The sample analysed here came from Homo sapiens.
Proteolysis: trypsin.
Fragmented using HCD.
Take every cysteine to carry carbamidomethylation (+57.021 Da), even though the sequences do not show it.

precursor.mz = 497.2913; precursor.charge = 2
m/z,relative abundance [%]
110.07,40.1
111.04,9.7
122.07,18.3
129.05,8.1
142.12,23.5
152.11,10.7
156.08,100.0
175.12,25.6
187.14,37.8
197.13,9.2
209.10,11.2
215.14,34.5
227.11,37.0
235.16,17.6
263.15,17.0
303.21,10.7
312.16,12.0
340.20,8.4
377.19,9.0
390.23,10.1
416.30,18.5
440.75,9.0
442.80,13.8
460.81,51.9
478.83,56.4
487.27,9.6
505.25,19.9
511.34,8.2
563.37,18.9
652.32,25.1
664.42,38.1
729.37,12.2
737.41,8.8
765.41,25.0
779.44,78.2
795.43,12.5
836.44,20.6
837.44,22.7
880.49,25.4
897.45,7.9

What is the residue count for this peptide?
Residues: 8.

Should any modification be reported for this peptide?
No modifications to list.

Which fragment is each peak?
y(1) 175.12
y(2) 303.21
y(3) 416.30
y(4) 563.37
y(5) 664.42
y(6) 779.44
y(6)^2 390.23
y(7) 880.49
y(7)^2 440.75
b(2) 215.14
b(2)-H2O 197.13
b(3)-H2O 312.16
a(2) 187.14

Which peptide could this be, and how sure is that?
LTDTFLKR (0.99)

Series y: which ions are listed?
y1, y2, y3, y4, y5, y6 and y7.

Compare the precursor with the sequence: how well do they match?
The theoretical value, m/z 497.2900, yields a relative error of +2.6 ppm.